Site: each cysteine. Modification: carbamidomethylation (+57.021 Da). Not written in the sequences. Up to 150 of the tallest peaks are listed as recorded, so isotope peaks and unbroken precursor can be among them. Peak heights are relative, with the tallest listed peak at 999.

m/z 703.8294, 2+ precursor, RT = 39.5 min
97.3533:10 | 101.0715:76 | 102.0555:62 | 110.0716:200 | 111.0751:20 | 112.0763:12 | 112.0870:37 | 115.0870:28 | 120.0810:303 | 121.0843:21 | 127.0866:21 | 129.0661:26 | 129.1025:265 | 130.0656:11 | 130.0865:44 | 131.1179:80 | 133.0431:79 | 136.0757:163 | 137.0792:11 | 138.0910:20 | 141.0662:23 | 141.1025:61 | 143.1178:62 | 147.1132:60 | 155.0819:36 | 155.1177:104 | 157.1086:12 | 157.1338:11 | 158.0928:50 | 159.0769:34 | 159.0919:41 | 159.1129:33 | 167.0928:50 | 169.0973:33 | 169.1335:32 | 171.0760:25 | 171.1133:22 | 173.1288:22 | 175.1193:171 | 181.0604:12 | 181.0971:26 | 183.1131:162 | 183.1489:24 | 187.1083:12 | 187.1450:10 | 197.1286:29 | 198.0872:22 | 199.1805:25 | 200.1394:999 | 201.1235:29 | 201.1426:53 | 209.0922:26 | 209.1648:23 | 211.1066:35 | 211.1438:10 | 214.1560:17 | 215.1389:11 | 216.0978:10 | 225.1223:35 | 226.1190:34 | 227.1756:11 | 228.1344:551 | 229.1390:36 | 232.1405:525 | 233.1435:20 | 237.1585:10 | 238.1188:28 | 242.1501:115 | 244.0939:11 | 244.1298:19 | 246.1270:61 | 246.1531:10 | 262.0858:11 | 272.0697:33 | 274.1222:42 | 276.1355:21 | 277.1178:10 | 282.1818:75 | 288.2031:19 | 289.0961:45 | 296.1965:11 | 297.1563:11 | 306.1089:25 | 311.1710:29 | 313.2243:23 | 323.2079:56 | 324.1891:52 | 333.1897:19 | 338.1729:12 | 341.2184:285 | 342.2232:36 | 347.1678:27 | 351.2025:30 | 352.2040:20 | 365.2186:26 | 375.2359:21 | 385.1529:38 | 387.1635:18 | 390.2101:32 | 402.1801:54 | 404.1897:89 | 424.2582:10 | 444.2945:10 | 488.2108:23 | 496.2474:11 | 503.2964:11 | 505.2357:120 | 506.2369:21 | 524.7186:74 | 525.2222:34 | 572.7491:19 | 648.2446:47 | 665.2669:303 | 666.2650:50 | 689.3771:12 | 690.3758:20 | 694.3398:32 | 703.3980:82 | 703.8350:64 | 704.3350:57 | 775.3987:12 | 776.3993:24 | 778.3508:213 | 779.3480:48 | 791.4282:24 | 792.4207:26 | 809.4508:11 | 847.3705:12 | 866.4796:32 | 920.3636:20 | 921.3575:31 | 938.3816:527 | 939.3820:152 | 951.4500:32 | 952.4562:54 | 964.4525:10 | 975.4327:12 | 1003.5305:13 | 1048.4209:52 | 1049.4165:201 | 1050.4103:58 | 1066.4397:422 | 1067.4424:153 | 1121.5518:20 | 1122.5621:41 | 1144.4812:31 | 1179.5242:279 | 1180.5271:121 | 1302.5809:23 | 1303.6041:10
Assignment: NLLQCICTGN(+0.98)GR
Conf.: 0.99
PTMs: deamidation on N10
Chemical formula: C55H95N19O20S2
Monoisotopic mass: 1405.6442 Da
Precursor error: +0.0 ppm
Matched intensity: 64%
Protein's organism: Homo sapiens
Precursor neutral mass: 1405.644 Da
Residues whose order the peaks leave open: N1-L2
Ions assigned: 101.0715 imm. Q, 112.0870 imm. R-NH3, 133.0431 imm. C(cam), 141.0662 TG-H2O internal, 157.1086 y1-H2O, 158.0928 y1-NH3, 159.0769 TG internal, 175.1193 y1, 199.1805 LL-CO internal, 200.1394 a2, 201.1426 a2 isotope, 211.1066 b2-NH3, 214.1560 LQ-CO internal, 227.1756 LL internal, 228.1344 b2, 229.1390 b2 isotope, 232.1405 y2, 233.1435 y2 isotope, 242.1501 LQ internal, 246.1270 CI-CO internal, 262.0858 CT internal, 274.1222 CI internal, 289.0961 QC internal, 313.2243 a3, 323.2079 b3-H2O, 324.1891 b3-NH3, 341.2184 b3, 342.2232 b3 isotope, 347.1678 y3, 387.1635 y4-NH3, 402.1801 LQC internal, 404.1897 y4, 488.2108 y5-NH3, 505.2357 y5, 506.2369 y5 isotope, 524.7186 y9-H2O^2, 525.2222 y9-H2O^2 isotope, 648.2446 y6-NH3, 665.2669 y6, 666.2650 y6 isotope, 778.3508 y7, 779.3480 y7 isotope, 920.3636 y8-H2O, 921.3575 y8-NH3, 938.3816 y8, 939.3820 y8 isotope, 1048.4209 y9-H2O, 1049.4165 y9-NH3, 1066.4397 y9, 1067.4424 y9 isotope, 1179.5242 y10, 1180.5271 y10 isotope

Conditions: The analysed material came from Homo sapiens. Recorded for this sample: strain: primary adipose-derived stem cells; medium: StemPro E8 serum- and albumin-free medium; time: 24 h preconditioning; method: nanoUPLC C18 reversed phase, Q Exactive Plus, positive mode, label-free. Fragment ions were generated by HCD.